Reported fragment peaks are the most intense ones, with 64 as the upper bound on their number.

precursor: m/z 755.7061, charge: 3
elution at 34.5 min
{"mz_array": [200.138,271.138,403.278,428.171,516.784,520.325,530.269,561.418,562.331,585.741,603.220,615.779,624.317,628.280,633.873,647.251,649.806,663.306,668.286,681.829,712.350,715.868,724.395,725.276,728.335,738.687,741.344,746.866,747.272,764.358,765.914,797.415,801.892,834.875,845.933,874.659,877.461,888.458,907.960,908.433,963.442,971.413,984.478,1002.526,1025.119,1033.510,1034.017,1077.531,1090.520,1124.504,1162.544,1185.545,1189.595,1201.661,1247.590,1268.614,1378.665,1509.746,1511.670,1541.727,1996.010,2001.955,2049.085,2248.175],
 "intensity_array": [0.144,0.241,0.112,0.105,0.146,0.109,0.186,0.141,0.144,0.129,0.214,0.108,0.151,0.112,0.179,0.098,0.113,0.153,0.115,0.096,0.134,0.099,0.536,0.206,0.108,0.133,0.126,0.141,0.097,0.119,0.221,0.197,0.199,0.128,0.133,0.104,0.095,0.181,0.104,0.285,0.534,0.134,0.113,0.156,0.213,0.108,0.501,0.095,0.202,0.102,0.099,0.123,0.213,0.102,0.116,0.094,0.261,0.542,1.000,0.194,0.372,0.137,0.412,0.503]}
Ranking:
* AQAYQTGKDISTNYYASQKK (high)
Elemental formula: C99H153N27O34 | Calculated monoisotopic mass: 2264.1073 Da | Matched intensity: 22% | Backbone bonds with an ion: 7 of 19 | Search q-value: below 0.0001 | Source protein: Endoplasmin (HSP90B1, P14625) | Protein positions: 664-683 | Measured neutral mass: 2264.096 Da | Order taken from the database: A1-Q2, Y4-T6, G7-D9, S11-N13, Y15-K20
Ion assignments:
b3+: 271.138
b10-NH3++: 530.269
b6+: 663.306
y6+: 724.395
y16-NH3++: 907.960
b9+: 963.442
y8-NH3+: 984.478
y18++: 1033.510
y10+: 1189.595
b12-NH3+: 1247.590
b13+: 1378.665
b14+: 1541.727

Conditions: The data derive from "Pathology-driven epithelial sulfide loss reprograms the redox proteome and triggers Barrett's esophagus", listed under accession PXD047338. The specimen is from Homo sapiens. Conditions of this sample: material: esophageal biopsy. The proteins were cleaved with trypsin. These spectra were measured on timsTOF Pro 2.